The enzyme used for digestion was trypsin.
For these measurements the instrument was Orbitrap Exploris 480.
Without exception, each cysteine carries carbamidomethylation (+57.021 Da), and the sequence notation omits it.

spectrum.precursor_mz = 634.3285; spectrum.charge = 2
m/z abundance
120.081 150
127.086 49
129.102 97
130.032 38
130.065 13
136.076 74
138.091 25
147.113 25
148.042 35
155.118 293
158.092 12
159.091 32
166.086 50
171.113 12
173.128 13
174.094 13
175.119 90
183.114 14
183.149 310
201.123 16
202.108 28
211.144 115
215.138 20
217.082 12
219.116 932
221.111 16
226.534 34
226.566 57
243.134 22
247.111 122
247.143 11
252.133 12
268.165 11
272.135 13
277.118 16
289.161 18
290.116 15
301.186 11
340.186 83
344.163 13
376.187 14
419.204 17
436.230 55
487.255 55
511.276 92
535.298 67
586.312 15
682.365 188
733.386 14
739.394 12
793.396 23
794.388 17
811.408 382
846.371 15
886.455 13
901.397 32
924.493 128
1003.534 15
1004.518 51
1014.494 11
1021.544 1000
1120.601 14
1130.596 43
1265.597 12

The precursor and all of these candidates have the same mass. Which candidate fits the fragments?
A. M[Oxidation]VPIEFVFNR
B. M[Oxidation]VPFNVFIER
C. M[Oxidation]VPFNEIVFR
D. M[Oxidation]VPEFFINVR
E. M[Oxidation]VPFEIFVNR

A
Totals of matched b and y ions: 11 for A, 7 for B, 7 for C, 7 for D and 9 for E.

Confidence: near certain
Identified fragments: y1+ = 175.119, y2+ = 289.161, y3+ = 436.230, y4+ = 535.298, y5+ = 682.365, y6+ = 811.408, y7+ = 924.493, y8+ = 1021.544, y8++ = 511.276, b2+ = 247.111, b3+ = 344.163, y1-NH3+ = 158.092, y2-NH3+ = 272.135, y3-NH3+ = 419.204, y6-H2O+ = 793.396, y6-NH3+ = 794.388, y8-H2O+ = 1003.534, y8-NH3+ = 1004.518, b2-CH4SO+ = 183.114, a2+ = 219.116, int(PI-CO) = 183.149, int(PI) = 211.144, int(IE-CO) = 215.138, int(IE) = 243.134, int(FV) = 247.143, int(EF) = 277.118, int(PIE) = 340.186, int(EFV) = 376.187, int(PIEF) = 487.255, int(PIEFVF) = 733.386, imm(F) = 120.081